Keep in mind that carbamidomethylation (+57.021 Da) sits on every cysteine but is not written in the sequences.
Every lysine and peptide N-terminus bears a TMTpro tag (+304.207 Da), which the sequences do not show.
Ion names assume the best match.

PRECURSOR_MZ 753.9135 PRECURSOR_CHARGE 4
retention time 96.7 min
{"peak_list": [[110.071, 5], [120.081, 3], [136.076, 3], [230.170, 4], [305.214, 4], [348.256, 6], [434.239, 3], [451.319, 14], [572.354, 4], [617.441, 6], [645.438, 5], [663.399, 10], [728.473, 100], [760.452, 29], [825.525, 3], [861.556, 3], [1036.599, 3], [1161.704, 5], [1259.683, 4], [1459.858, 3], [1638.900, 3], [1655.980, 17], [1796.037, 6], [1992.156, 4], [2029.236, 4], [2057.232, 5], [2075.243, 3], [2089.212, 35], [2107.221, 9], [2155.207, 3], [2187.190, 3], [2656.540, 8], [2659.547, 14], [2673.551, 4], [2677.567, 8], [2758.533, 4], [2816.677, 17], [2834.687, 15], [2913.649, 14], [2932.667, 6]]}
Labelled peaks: 136.076 is imm(Y), 305.214 is intact tag, 451.319 is y1, 617.441 is a3, 645.438 is b3, 663.399 is y3, 728.473 is b4-H3PO4, 760.452 is y4, 825.525 is b5-H3PO4, 1036.599 is y6, 1259.683 is b9-H3PO4, 1459.858 is y10, 1655.980 is y12, 1796.037 is y14-H3PO4, 1992.156 is y16-H3PO4, 2089.212 is y17-H3PO4, 2155.207 is b17-H3PO4, 2187.190 is y17
Likeliest peptide: RAIT(ph)PPVAS(ph)PVGRPLYLPPDK
Confidence in the match: very strong
Could also be: none
Error: -0.4 ppm; Share of listed intensity explained: 63%; Neutral mass: 3011.625 Da; Residues the ladder does not order: R1-I3, P5-S9, P10-V11, G12-L15, Y16-L17, P19-D20

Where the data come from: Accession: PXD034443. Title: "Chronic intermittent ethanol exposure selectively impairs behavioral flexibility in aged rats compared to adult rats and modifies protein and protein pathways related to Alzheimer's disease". The sample was taken from Rattus norvegicus. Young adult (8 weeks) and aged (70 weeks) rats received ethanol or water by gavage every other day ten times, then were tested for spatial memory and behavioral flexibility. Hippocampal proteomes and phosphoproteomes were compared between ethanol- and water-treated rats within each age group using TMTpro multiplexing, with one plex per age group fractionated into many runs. Cleaved with trypsin. Spectra from Q Exactive HF.